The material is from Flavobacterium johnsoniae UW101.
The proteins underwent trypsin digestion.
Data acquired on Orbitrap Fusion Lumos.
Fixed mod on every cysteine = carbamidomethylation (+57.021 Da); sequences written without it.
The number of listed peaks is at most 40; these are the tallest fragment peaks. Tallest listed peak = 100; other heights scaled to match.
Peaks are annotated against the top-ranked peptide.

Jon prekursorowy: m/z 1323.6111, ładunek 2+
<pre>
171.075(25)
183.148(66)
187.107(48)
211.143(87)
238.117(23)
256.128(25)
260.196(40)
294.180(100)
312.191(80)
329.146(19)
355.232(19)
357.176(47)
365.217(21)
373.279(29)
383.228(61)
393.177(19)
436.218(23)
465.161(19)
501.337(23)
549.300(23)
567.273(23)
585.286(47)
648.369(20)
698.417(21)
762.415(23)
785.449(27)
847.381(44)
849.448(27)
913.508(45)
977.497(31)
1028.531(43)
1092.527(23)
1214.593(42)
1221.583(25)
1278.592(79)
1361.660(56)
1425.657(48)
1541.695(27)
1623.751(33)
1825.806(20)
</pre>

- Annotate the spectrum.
  260.196 y2 +IK
373.279 y3 +I
501.337 y4 +Q
648.369 y5 +M(+15.99)
762.415 y6 +N
849.448 y7 +S
977.497 y8 +Q
1092.527 y9 +D
1221.583 y10 +E
1278.592 y11 +G
187.107 b2 +VS
1425.657 b14
698.417 y6-CH4SO
785.449 y7-CH4SO
913.508 y8-CH4SO
1028.531 y9-CH4SO
1214.593 y11-CH4SO
1361.660 y12-CH4SO
1623.751 y14-CH4SO
1825.806 y16-CH4SO
256.128 b3-H2O
357.176 b4-H2O
294.180 int(TPL-H2O)
312.191 int(TPL)
355.232 int(QII)
383.228 int(PLTA)
465.161 int(SDFD)
585.286 int(PLTASD)

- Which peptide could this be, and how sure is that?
  #1 VSSTPLTASDFDFGEDQSNM(+15.99)QIIK (very high, 99%)

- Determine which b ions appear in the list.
  b2 and b14.